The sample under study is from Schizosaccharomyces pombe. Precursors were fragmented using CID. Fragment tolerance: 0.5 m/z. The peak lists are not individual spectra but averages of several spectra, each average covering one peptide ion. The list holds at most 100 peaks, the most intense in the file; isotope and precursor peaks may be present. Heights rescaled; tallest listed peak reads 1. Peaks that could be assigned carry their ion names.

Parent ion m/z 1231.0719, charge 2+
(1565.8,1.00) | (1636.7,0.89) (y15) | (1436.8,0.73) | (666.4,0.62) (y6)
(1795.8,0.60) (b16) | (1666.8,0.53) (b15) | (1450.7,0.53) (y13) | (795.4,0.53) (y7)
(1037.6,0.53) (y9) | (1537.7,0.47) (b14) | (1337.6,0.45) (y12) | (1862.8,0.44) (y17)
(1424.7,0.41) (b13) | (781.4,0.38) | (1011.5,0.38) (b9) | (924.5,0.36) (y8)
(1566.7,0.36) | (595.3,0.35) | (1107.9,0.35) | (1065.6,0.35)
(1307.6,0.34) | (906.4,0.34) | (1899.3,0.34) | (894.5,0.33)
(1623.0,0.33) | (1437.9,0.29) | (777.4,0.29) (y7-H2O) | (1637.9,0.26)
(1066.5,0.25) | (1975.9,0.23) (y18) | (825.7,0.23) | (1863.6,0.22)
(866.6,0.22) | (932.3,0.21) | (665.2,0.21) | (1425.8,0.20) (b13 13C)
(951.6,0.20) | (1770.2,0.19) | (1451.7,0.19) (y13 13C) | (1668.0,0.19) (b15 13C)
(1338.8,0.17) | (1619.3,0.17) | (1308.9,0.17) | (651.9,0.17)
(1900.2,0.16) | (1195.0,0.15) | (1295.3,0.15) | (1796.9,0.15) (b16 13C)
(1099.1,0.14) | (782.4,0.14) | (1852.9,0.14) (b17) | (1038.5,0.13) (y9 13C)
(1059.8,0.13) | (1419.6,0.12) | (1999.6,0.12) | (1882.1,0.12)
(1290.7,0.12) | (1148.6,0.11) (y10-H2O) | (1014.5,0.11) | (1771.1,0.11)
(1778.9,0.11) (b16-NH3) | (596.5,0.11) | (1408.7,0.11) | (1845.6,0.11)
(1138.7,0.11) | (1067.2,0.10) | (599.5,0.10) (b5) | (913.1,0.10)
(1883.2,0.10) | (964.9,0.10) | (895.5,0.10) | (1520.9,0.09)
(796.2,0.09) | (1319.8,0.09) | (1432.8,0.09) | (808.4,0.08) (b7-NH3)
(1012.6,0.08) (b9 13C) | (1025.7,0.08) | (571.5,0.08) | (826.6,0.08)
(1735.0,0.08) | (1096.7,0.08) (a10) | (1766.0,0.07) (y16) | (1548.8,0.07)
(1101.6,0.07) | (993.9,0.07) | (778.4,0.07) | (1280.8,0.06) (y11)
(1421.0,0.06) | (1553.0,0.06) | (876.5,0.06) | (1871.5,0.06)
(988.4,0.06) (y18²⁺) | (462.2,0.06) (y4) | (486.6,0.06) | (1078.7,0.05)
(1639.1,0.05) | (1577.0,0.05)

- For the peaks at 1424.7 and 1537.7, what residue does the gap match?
  Gap of 113.0 observed, consistent with residue mass 113.1 for leucine or isoleucine (L/I).

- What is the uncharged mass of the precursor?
  The calculation (m/z − 1.00728) × 2 returns 2460.129 Da.

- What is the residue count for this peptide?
  Peptide length = 22 residues.

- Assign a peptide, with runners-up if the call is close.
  {"DDVRLPEGELGNEIEEGFEEGK": "99%"}

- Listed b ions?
  b5, b9, b13, b14, b15, b16 and b17.